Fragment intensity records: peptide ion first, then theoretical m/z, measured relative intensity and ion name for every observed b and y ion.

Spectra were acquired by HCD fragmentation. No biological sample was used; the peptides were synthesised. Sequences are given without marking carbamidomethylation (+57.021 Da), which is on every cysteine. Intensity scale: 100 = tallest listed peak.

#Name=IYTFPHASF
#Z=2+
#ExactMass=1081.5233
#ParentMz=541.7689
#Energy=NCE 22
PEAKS
166.086 4 y1
253.118 2 y2
277.155 42 b2
324.155 1 y3
378.202 7 b3
403.695 2 y7++
415.713 1 b7++
459.229 2 b8++
461.214 3 y4
485.227 4 y8++
525.271 1 b4
558.267 31 y5
705.336 16 y6
759.382 1 b6
806.383 100 y7
830.420 1 b7
917.452 3 b8
969.446 25 y8

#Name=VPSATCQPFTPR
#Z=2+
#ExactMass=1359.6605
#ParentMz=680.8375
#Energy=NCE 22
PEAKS
175.119 1 y1
197.128 9 b2
272.172 16 y2
284.160 5 b3
355.198 8 b4
373.219 7 y3
456.245 7 b5
503.742 2 y8++
520.288 1 y4
539.261 1 y9++
582.777 5 y10++
616.276 4 b6
617.341 26 y5
631.303 100 y11++
744.334 12 b7
745.399 7 y6
841.387 1 b8
905.430 13 y7
988.456 4 b9
1006.477 14 y8
1077.515 6 y9
1089.503 7 b10
1164.547 18 y10
1261.599 2 y11

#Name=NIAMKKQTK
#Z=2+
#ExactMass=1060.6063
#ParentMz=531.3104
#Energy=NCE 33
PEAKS
147.113 29 y1
228.134 39 b2
248.160 10 y2
299.171 18 b3
376.219 9 y3
382.228 5 y6++
417.747 33 y7++
474.289 13 y8++
504.314 21 y4
632.409 17 y5
686.402 4 b6
763.449 26 y6
834.487 100 y7

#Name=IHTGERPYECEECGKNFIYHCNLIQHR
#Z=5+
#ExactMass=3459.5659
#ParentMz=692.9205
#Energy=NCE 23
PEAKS
175.119 8 y1
251.150 100 b2
312.178 3 y2
347.685 3 b6++
352.198 12 b3
440.236 10 y3
470.743 18 y7++
538.937 2 y12+++
539.272 8 y8++
553.320 17 y4
600.642 3 y14+++
616.266 3 b15+++
620.804 8 y9++
622.280 3 b10++
653.986 14 y15+++
697.000 8 y16+++
703.304 3 b17+++
750.880 6 y11++
751.322 10 b12++
780.448 11 y6
795.353 2 b19+++
807.902 20 y12++
831.338 2 b13++
841.039 4 b20+++
859.849 3 b14++
900.460 2 y14++
923.077 3 y21+++
940.478 8 y7

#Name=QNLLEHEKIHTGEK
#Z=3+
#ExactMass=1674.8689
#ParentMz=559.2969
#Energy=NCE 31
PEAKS
147.113 12 y1
243.109 6 b2
276.155 2 y2
286.145 3 y5++
333.177 4 y3
342.687 2 y6++
356.193 2 b3
406.735 3 y7++
434.225 11 y4
471.256 3 y8++
539.786 24 y9++
553.304 100 b9++
571.283 11 y5
604.307 18 y10++
660.849 28 y11++
684.367 8 y6
717.391 21 y12++
735.378 1 b6
765.389 5 b13++
774.412 10 y13++
812.462 6 y7
941.505 5 y8
1078.564 1 y9
1207.607 1 y10

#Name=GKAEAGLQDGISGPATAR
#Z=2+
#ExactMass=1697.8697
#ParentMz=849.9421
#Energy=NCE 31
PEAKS
175.119 15 y1
186.124 34 b2
246.156 9 y2
257.161 20 b3
347.204 10 y3
386.203 22 b4
418.241 2 y4
457.241 22 b5
514.262 9 b6
515.294 15 y5
536.773 1 y11++
572.315 34 y6
627.346 23 b7
657.344 2 y14++
659.347 69 y7
721.865 1 y15++
755.405 11 b8
757.384 4 y16++
772.431 13 y8
821.431 7 y17++
829.453 100 y9
870.432 16 b9
927.453 5 b10
944.480 64 y10
1040.537 11 b11
1072.538 79 y11
1127.569 5 b12
1184.591 2 b13
1185.622 27 y12
1242.644 90 y13
1313.681 60 y14
1352.680 2 b15
1442.723 30 y15
1513.760 23 y16
1524.765 3 b17